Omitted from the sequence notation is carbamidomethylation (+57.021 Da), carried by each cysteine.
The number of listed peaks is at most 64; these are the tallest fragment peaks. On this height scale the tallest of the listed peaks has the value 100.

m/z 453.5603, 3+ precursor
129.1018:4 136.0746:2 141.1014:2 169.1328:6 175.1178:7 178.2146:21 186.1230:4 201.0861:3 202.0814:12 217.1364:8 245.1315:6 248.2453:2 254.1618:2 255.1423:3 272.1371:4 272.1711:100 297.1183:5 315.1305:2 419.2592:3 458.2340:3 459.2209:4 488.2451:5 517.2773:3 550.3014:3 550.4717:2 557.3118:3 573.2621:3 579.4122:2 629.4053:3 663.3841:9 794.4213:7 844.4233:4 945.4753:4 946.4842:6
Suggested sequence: [Acetyl]-ASNVTNK[GG]TDPR (prob. 0.99)
Modifications: acetylation on the N-terminus and a diglycine remnant of ubiquitin on K7; Calculated monoisotopic mass: 1357.6586 Da; Precursor mass error: +0.3 ppm; Share of listed intensity explained: 61%; Bonds covered: 7 of 10; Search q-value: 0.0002; Protein: Heterogeneous nuclear ribonucleoproteins C1/C2 (HNRNPC, P07910); Residues the ladder does not order: A1-S2, N6-K7, T8-D9
Identified fragments:
m/z 175.12: y1
m/z 201.09: b2
m/z 202.08: int(SN)
m/z 254.16: y2-H2O
m/z 255.14: y2-NH3
m/z 272.17: y2
m/z 297.12: b3-H2O
m/z 315.13: b3
m/z 458.23: int(TNK[GG])
m/z 459.22: int(K[GG]TD)
m/z 488.25: y4
m/z 573.26: int(NK[GG]TD)
m/z 844.42: y6
m/z 945.48: y7

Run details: This sample is of Homo sapiens origin. Cleaved with trypsin. Fragmentation by HCD; spectra measured on Orbitrap Fusion Lumos.